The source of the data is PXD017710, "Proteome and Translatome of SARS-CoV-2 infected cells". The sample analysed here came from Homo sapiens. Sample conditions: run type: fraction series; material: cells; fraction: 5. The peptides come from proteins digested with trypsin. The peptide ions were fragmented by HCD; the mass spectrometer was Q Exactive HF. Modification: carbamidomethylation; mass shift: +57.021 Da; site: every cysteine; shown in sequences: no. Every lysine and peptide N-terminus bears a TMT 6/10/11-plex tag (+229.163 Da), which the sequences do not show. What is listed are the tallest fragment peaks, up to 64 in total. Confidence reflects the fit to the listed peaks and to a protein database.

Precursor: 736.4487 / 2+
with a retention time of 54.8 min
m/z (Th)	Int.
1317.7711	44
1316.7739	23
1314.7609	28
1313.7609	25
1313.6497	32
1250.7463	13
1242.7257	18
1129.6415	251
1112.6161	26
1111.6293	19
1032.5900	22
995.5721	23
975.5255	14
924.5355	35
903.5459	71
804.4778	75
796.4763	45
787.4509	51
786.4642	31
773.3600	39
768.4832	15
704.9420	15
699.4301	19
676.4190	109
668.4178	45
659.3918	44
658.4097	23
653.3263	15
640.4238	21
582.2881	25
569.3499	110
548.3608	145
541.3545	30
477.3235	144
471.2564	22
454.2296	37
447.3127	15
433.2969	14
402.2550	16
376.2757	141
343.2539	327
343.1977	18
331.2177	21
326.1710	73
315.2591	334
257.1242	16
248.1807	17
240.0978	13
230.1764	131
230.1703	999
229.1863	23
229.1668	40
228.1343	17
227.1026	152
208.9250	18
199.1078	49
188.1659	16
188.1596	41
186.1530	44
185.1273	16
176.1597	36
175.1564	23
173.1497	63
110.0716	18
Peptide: LPEVQQATK (confident, 99%)
Mods: only the fixed ones
Bond coverage: 8 of 8
Precursor neutral mass: 1470.883 Da
Marked peaks: cleaved tag 230.1703, a1 315.2591, b1 343.2539, y8 1129.6415, int. PE 227.1026, y3 548.3608, y2 477.3235, y1 376.2757, b3 569.3499, y4 676.4190, y5 804.4778, int. PEV 326.1710, y6 903.5459, y5-NH3 787.4509, int. PE-CO 199.1078, b5 796.4763, b4 668.4178, y4-NH3 659.3918, int. PEVQ 454.2296, b6 924.5355, y5-H2O 786.4642, a3 541.3545, y8-NH3 1112.6161, int. PEVQQ 582.2881, y4-H2O 658.4097, b7 995.5721, y7 1032.5900, a4 640.4238, y8-H2O 1111.6293, int. VQ 228.1343, int. QQ 257.1242, int. PEVQQA 653.3263, a5 768.4832